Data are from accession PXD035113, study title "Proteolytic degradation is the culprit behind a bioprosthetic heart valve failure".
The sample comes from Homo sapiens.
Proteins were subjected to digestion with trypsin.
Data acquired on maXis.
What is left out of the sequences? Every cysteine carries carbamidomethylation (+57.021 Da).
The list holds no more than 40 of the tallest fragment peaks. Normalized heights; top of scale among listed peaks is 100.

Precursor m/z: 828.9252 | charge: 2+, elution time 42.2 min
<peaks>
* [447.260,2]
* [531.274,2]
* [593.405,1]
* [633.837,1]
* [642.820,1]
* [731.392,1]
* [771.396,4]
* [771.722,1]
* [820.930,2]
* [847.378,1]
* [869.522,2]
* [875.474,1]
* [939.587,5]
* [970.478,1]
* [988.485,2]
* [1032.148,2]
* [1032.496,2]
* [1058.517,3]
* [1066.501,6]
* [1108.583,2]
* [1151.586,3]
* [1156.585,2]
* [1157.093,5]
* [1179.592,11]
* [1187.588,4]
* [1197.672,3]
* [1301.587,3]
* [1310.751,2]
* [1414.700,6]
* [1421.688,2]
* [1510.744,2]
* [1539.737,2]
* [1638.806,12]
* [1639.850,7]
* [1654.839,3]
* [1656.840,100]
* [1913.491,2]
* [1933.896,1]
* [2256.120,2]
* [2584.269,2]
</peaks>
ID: ELLNQAQEHFGKDK
Match confidence: probable
Formula: C72H113N21O24 | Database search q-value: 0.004 | From protein: Serotransferrin (TF, P02787) | Protein's organism: Homo sapiens | Order taken from the database: E1-L2, L3-N4, Q5-A6, Q7-E8, H9-F10, G11-D13
Peak assignments: 447.260 [y4+]; 731.392 [y6+]; 970.478 [y8-H2O+]; 988.485 [y8+]; 1187.588 [y10+]; 1414.700 [y12+]; 1510.744 [b13+]; 1656.840 [prec+]